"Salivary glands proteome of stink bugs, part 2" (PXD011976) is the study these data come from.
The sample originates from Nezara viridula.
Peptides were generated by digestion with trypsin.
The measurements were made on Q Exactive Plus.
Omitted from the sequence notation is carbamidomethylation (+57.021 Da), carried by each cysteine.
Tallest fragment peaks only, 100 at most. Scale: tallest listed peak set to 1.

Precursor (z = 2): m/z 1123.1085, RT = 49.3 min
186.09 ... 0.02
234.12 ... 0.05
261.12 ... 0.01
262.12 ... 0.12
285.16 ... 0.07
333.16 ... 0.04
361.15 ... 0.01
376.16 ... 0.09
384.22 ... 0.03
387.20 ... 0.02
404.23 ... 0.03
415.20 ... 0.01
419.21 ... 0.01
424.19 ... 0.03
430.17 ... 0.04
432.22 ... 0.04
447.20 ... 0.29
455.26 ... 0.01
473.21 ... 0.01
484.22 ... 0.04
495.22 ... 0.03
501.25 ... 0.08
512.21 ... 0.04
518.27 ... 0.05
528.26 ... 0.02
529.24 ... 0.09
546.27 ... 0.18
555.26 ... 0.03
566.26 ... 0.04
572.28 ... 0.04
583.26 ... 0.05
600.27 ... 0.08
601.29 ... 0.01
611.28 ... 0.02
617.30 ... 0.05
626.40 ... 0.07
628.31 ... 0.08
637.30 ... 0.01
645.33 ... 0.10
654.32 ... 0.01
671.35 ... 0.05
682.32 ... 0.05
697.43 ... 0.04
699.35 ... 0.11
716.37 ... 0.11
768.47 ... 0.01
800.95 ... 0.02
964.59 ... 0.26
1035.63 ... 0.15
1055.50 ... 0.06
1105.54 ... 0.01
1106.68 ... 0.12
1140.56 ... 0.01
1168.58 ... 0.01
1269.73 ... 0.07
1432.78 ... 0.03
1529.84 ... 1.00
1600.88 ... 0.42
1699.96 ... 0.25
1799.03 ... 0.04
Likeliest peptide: NFNAVVAPYYAAPVAAPVLAAR (very strong, 99%)
Modifications: none
Monoisotopic mass: 2244.2055 Da
Protein: Neuropeptide (NEZAVI_LOCUS7447, A0A9P0MP22)
Neutral mass: 2244.202 Da
Order taken from the database: N1-F2, P13-V14, P17-R22
Explained peaks: 186.09 is internal-NA | 234.12 is a2 | 261.12 is internal-PY | 262.12 is b2 | 285.16 is internal-NAV | 333.16 is internal-FNA | 376.16 is b3 | 384.22 is internal-NAVV | 424.19 is internal-PYY | 430.17 is b4-NH3 | 432.22 is internal-FNAV | 447.20 is b4 | 495.22 is internal-APYY | 518.27 is a5 | 528.26 is b5-H2O | 529.24 is b5-NH3 | 546.27 is b5 | 566.26 is internal-PYYAA | 626.40 is y6 | 628.31 is b6-NH3 | 645.33 is b6 | 697.43 is y7 | 699.35 is b7-NH3 | 716.37 is b7 | 768.47 is y8 | 800.95 is y16^2 | 964.59 is y10 | 1035.63 is y11 | 1106.68 is y12 | 1269.73 is y13 | 1432.78 is y14 | 1529.84 is y15 | 1600.88 is y16 | 1699.96 is y17 | 1799.03 is y18